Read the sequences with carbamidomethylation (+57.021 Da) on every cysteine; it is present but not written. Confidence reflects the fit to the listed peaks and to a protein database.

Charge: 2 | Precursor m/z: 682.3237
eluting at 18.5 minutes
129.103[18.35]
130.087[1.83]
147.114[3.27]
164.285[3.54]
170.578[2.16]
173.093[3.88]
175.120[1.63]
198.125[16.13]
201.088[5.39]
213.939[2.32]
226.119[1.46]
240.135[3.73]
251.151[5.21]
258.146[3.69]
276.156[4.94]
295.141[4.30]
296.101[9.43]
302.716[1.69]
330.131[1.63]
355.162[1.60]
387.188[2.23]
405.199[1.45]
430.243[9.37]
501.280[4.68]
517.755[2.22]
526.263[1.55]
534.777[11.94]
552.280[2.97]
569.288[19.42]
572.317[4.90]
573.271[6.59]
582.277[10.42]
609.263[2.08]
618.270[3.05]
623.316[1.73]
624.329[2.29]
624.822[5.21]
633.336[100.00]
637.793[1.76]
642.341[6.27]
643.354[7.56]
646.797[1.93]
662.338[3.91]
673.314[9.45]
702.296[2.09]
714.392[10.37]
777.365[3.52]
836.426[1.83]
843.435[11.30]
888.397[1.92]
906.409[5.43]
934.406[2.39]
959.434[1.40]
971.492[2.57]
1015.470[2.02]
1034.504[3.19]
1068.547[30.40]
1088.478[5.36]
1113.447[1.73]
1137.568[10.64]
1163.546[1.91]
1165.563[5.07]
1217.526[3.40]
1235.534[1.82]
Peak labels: precursor-H3PO4++ = 633.336, y11 = 1068.547, y12-H3PO4++ = 569.288, b2-H3PO4 = 198.125, y11++ = 534.777, y9 = 843.435, y12-H3PO4 = 1137.568, y8 = 714.392, precursor-H2O++ = 673.314, b2 = 296.101, y4 = 430.243, y7 = 643.354, a9 = 906.409, EA internal = 201.088, b11 = 1088.478, y6 = 572.317, y5 = 501.280, EA-CO internal = 173.093, AAP internal = 240.135, y12-H2O = 1217.526, b5-H3PO4 = 552.280, y10 = 971.492, b9 = 934.406, b9-H3PO4 = 836.426, b6-H3PO4 = 623.316, y1 = 175.120, PQE internal = 355.162, y11-NH3++ = 526.263, PQ internal = 226.119
Top candidate: KS[Phospho]PQEAAAAPGTR, probability 99%
Calculated mass: 1362.6293 Da; Mass error: +2.6 ppm; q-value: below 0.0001; Taxon: Homo sapiens; Residues the ladder does not order: K1-S2, P10-G11

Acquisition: The analysed material came from Homo sapiens. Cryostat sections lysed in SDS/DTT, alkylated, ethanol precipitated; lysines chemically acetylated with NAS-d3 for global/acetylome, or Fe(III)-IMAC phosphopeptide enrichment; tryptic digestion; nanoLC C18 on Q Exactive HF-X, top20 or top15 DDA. Sample conditions: material: brain tissue, perirhinal cortex; clinical group: Alzheimer's disease (Braak stage III-IV); extract: Fe(III)-IMAC phosphopeptide enrichment. Digestion enzyme: trypsin. Which fragmentation method? HCD.